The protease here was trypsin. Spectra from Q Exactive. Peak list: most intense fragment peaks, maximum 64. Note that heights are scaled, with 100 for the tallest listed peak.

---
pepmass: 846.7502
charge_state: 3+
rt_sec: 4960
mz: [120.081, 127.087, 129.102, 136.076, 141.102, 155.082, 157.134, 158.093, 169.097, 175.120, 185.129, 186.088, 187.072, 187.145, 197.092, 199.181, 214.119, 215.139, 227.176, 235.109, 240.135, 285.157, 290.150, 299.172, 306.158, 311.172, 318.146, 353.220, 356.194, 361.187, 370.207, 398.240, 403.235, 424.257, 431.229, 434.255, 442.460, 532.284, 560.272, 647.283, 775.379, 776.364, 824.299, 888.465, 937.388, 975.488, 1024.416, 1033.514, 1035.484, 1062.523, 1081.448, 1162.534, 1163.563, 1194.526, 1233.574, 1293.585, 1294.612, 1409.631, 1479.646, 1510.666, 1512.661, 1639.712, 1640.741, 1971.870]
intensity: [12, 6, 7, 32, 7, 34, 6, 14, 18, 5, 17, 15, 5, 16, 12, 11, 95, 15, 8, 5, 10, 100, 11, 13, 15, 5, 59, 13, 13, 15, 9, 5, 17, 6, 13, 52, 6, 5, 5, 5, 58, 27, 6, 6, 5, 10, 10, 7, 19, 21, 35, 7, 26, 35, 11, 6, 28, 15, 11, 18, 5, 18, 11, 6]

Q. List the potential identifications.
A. VNAIAPGYIETDMTSSLPEDMRK
Chance of being right: 0.99

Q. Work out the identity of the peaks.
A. 434.255 y3 +MRK, 775.379 y6 +PED, 888.465 y7 +L, 975.488 y8 +S, 1062.523 y9 +S, 1163.563 y10 +T, 1294.612 y11 +M, 1409.631 y12 +D, 1510.666 y13 +T, 1639.712 y14 +E, 1035.484 y18^2, 214.119 b2 +VN, 285.157 b3 +A, 398.240 b4 +I, 129.102 y1-H2O, 197.092 b2-NH3, 127.087 int(PG-CO), 141.102 int(AP-CO), 155.082 int(PG), 157.134 int(AI-CO), 158.093 int(NA-CO), 169.097 int(AP), 185.129 int(AI), 186.088 int(NA), 299.172 int(NAI), 318.146 int(PGY), 353.220 int(AIAP), 370.207 int(NAIA), 431.229 int(PGYI), 560.272 int(PGYIE), 136.076 imm(Y)